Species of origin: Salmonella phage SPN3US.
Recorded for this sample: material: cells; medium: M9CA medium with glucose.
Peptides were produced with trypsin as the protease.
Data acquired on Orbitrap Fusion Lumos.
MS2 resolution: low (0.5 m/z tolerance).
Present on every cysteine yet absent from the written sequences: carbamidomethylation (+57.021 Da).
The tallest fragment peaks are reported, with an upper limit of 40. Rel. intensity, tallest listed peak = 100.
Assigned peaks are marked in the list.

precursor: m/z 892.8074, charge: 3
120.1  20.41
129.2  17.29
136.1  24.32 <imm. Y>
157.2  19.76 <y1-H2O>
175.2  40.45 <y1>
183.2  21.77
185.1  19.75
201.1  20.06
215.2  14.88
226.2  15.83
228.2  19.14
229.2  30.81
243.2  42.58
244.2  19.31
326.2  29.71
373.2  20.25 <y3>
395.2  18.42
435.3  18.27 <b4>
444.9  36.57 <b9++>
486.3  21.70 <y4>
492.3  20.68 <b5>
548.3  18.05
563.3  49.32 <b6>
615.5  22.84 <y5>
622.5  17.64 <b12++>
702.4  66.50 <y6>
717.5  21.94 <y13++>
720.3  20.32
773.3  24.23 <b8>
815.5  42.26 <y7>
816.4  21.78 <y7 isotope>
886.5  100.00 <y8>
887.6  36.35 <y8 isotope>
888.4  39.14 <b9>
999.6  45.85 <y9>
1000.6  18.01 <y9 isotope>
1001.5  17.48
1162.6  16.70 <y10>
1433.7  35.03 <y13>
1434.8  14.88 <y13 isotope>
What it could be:
* APHEGAPIDINQPSSYLAISELVVR | firm, 99%
Modified residues: none
Molecular formula: C119H190N32O38
Monoisotopic mass: 2675.3919 Da
Mass error: +3.2 ppm
Matched intensity: 69%
Cleavages seen: 15 of 24
Order not fixed by the main ion series: A1-E4, P7-I8, I10-Q12, P13-S15